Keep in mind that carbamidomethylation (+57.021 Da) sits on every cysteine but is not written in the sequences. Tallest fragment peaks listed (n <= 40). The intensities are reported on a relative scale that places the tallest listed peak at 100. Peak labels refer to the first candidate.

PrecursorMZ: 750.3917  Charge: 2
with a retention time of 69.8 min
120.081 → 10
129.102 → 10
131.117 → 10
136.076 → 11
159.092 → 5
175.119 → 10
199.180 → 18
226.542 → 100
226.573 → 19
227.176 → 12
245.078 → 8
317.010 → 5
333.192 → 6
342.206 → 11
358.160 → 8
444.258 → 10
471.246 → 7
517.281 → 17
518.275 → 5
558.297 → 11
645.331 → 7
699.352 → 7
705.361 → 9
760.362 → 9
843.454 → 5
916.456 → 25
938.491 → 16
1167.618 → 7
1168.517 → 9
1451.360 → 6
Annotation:
129.102	y1-H2O
159.092	W immonium
199.180	a2
227.176	b2
333.192	y2
342.206	b3
358.160	internal-LDE
471.246	b4
517.281	y4
645.331	y5
760.362	y6
916.456	y8
First choice: LLDEIGVDQPSWK (0.99)
Formula: C68H106N16O22
Calculated monoisotopic mass: 1498.7668 Da
Mass error: +1.4 ppm
Share of listed intensity explained: 34%
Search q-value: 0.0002
Order taken from the database: G6-V7, P10-S11, W12-K13

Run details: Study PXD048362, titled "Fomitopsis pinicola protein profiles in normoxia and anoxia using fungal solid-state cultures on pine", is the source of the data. The analysed material came from Fomitopsis pinicola. Cleavage enzyme: trypsin. Measurements were performed with Orbitrap Exploris 480 as the instrument.